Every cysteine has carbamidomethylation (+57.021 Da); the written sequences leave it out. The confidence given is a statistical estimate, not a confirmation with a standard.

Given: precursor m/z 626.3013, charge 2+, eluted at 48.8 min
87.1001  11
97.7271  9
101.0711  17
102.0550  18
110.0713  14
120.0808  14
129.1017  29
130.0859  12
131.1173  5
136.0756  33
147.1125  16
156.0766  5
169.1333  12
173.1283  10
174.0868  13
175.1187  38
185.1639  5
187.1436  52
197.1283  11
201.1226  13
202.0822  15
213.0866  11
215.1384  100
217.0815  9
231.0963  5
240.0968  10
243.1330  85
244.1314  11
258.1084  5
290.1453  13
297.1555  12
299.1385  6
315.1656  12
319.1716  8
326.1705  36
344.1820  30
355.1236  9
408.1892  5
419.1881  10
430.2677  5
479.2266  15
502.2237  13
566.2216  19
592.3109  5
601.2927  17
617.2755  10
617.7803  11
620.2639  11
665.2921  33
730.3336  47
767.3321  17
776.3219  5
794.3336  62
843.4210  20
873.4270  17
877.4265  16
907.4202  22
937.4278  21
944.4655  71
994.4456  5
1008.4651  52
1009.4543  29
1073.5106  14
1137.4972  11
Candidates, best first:
* NSLSEEIANM(+15.99)K	high
Modified residues: oxidation on M10
Matched intensity: 16%
From protein: Liprin-alpha-3 (Ppfia3, P60469)
Protein positions: 460-470
Organism: Mus musculus
Observed mass: 1250.588 Da
Stretches of unproven order: N1-S2, S4-E6, N9-M10
Peak labels: 129.1017 y1-H2O+, 937.4278 y8+, 102.0550 immonium E, 873.4270 y8-CH4SO+, 147.1125 y1+, 479.2266 y4+, 202.0822 b2+, 174.0868 a2+, 315.1656 b3+, 297.1555 b3-H2O+, 130.0859 y1-NH3+, 617.7803 precursor-NH3++, 408.1892 y3+, 592.3109 y5+

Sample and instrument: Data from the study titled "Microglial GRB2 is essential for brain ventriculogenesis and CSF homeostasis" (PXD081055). Sample from Mus musculus. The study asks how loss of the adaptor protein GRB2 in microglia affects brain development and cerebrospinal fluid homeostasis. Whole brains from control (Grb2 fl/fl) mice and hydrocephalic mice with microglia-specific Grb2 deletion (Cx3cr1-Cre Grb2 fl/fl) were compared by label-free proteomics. Whole brain lysed in RIPA, reduced, alkylated, chloroform/methanol precipitated, LysC/trypsin digested, C18 desalted; nanoLC (nanoACQUITY C18, 180 min gradient) on Q Exactive Plus, data-dependent top-20 HCD, label-free quantification. Proteins were digested with trypsin. Spectra were recorded on Q Exactive Plus using HCD fragmentation.